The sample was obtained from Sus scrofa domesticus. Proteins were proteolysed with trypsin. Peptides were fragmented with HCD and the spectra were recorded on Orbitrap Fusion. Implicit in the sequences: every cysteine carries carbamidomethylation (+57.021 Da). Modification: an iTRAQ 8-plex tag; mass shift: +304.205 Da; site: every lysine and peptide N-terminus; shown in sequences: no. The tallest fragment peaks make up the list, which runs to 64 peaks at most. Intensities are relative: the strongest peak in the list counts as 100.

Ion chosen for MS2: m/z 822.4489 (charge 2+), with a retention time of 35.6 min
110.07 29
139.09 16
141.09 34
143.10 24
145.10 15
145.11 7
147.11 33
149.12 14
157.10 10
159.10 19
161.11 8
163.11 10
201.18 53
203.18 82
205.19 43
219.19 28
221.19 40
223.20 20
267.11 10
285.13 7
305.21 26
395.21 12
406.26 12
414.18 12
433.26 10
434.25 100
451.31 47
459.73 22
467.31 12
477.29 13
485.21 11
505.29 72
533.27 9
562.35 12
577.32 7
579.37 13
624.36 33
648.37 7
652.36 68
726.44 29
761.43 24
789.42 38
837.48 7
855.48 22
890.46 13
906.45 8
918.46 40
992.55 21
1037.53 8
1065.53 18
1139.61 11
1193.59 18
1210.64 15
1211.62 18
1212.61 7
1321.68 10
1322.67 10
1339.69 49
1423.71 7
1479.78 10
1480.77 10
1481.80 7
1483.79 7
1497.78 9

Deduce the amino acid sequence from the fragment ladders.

The precursor ion (m/z 822.4489, charge 2+) has a neutral mass of 1642.883 Da.

The y series is read from the C-terminus and starts from water plus a proton (19.018):
y1 451.31: +432.29 = K(+304.21)
y2 579.37: +128.06 = Q
y3 726.44: +147.07 = F
y4 855.48: +129.04 = E
y5 992.55: +137.07 = H
y6 1139.61: +147.06 = F
y7 1210.64: +71.03 = A
End of the y ladder to MH+: 433.25 = E with the terminal +304.21

b series, N-terminal residue first, counted from a proton (1.007):
b1 434.25: +433.24 = E with the terminal +304.21
b2 505.29: +71.04 = A
b3 652.36: +147.07 = F
b4 789.42: +137.06 = H
b5 918.46: +129.04 = E
b6 1065.53: +147.07 = F
b7 1193.59: +128.06 = Q
What is left from the last b ion to MH+ less water: 432.29 = K(+304.21)

The matched peptide is EAFHEFQK, calculated mass 1642.893 Da.

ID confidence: near certain
Ions assigned: 451.31 [y1], 579.37 [y2], 726.44 [y3], 855.48 [y4], 992.55 [y5], 1139.61 [y6], 1210.64 [y7], 434.25 [b1], 505.29 [b2], 652.36 [b3], 789.42 [b4], 395.21 [b4++], 918.46 [b5], 459.73 [b5++], 1065.53 [b6], 533.27 [b6++], 1193.59 [b7], 562.35 [y2-NH3], 837.48 [y4-H2O], 406.26 [a1], 477.29 [a2], 624.36 [a3], 890.46 [a5], 1037.53 [a6], 267.11 [internal-HE], 285.13 [internal-FH], 414.18 [internal-FHE], 485.21 [internal-AFHE], 110.07 [imm(H)]